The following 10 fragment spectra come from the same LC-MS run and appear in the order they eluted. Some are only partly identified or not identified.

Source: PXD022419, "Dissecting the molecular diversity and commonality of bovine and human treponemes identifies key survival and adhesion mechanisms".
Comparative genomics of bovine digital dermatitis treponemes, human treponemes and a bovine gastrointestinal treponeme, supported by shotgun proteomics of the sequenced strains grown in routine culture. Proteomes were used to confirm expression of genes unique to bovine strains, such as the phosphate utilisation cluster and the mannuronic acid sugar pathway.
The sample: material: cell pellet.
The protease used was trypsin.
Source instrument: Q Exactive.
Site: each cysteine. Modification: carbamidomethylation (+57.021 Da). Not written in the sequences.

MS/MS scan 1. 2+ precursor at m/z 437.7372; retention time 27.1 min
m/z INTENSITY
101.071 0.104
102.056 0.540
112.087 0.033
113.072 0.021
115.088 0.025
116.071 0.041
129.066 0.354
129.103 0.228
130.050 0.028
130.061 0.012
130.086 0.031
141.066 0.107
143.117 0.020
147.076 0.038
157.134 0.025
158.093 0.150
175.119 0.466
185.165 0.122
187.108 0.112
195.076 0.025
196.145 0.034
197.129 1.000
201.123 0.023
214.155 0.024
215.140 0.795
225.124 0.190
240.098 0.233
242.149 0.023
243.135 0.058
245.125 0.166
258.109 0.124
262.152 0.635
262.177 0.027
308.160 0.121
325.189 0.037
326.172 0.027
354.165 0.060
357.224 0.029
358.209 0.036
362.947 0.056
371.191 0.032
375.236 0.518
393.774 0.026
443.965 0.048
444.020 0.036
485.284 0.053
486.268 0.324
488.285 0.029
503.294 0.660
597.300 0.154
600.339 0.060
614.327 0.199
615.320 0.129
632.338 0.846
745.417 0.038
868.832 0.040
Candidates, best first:
1) ELEQLSR (98%)
Calculated mass: 873.4556 Da; Cleavages seen: 6 of 6; Stretches of unproven order: none
Ions assigned: imm Q at 101.071, a1 at 102.056, imm R-NH3 at 112.087, y1-NH3 at 158.093, y1 at 175.119, int. LS at 201.123, int. QL-CO at 214.155, a2 at 215.140, b2-H2O at 225.124, int. EQ-H2O at 240.098, int. QL at 242.149, b2 at 243.135, y2-NH3 at 245.125, int. EQ at 258.109, y2 at 262.152, y5-NH3^2 at 308.160, b3-H2O at 354.165, y3-H2O at 357.224, y3-NH3 at 358.209, int. LEQ at 371.191, y3 at 375.236, y4-H2O at 485.284, y4-NH3 at 486.268, y4 at 503.294, y5-H2O at 614.327, y5 at 632.338, y6 at 745.417

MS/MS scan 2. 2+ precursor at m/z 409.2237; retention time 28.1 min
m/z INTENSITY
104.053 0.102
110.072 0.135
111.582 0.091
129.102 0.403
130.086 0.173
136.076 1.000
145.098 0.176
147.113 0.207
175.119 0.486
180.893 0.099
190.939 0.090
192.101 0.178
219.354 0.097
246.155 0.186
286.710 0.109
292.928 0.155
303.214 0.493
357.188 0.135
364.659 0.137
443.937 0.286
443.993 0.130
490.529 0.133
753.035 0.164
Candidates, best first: not identified

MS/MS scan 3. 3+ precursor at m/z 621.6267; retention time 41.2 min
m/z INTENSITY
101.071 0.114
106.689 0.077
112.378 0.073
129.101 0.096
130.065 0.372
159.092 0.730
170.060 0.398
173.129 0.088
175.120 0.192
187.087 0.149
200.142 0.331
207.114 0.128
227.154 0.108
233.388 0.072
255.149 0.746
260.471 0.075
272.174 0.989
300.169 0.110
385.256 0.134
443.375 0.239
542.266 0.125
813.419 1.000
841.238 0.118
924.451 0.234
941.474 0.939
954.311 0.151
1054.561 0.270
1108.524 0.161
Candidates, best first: no confident match

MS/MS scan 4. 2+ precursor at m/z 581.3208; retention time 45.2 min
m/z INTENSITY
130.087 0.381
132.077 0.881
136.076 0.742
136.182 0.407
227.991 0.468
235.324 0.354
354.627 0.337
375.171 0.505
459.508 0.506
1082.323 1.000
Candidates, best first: no peptide assigned

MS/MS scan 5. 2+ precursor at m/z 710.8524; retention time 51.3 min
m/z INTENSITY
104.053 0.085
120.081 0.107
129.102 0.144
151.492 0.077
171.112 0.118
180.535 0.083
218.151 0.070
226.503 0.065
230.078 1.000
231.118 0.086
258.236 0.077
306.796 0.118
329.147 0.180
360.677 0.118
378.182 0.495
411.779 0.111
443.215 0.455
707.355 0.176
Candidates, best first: no confident match

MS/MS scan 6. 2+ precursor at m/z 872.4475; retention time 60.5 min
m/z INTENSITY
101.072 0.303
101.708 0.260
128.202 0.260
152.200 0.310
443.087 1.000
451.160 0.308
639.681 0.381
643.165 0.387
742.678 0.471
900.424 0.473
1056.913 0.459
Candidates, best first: none found

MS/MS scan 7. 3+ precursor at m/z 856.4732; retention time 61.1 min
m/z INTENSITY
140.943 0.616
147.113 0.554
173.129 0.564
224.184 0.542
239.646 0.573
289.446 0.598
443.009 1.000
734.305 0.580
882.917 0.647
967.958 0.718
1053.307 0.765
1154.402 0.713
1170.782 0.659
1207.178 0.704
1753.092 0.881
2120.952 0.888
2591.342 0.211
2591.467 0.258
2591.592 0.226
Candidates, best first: no reliable match

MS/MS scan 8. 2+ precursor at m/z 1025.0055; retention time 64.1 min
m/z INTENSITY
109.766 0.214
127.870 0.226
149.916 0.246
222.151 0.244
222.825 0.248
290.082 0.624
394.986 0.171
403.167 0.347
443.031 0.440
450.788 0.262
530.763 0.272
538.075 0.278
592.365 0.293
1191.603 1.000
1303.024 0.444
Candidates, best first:
1) CELINDLPQDAEISIYR (60%)
Ions assigned: b2 at 290.082, b3 at 403.167, y10 at 1191.603

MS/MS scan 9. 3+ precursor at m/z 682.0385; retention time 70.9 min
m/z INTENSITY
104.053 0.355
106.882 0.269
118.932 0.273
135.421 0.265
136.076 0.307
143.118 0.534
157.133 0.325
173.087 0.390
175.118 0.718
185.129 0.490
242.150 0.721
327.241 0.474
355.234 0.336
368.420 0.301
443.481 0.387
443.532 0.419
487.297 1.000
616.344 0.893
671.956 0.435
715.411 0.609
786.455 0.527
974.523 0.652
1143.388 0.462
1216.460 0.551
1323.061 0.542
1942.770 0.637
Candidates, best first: no reliable match

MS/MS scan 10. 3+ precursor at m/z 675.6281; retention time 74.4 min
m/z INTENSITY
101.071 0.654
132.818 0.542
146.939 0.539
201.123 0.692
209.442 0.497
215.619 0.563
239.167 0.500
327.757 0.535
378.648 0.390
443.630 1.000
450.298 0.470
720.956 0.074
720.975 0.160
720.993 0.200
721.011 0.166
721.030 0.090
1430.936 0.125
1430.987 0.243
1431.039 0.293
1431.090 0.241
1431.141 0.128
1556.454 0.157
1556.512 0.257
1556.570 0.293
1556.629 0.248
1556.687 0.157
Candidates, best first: unidentified